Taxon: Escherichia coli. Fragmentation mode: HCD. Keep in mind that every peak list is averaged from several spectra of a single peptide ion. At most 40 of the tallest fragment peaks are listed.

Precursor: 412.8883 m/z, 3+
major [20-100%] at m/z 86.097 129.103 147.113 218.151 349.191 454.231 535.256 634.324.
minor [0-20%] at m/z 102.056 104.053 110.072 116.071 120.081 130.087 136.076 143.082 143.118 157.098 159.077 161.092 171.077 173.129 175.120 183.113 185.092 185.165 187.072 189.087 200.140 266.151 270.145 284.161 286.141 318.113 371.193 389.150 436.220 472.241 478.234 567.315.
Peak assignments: 86.097 (imm. L/I); 535.256 (y5); 634.324 (y6); 218.151 (y2); 129.103 (y1-H2O); 349.191 (y3); 147.113 (y1); 270.145 (b3-H2O); 318.113 (internal-GEM); 187.072 (internal-GE); 104.053 (imm. M); 472.241 (b5-H2O); 189.087 (b2); 130.087 (y1-NH3); 161.092 (a2); 371.193 (b4-H2O); 286.141 (internal-VGE); 389.150 (internal-GEMA); 171.077 (b2-H2O); 200.140 (y2-H2O); 159.077 (internal-GE-CO); 157.098 (internal-VG); 478.234 (y4); 102.056 (imm. E)
Proposed sequence: STVTTLVGEMAK
Confidence in the match: high
Modified residues: none
Calculated mass: 1235.6431 Da
Bond coverage: 7 of 11
Protein match: UDP-N-acetylmuramoylalanine--D-glutamate ligase (murD, P14900)
Location: 117-128
Taxon: Escherichia coli
Order taken from the database: S1-T2, V3-L6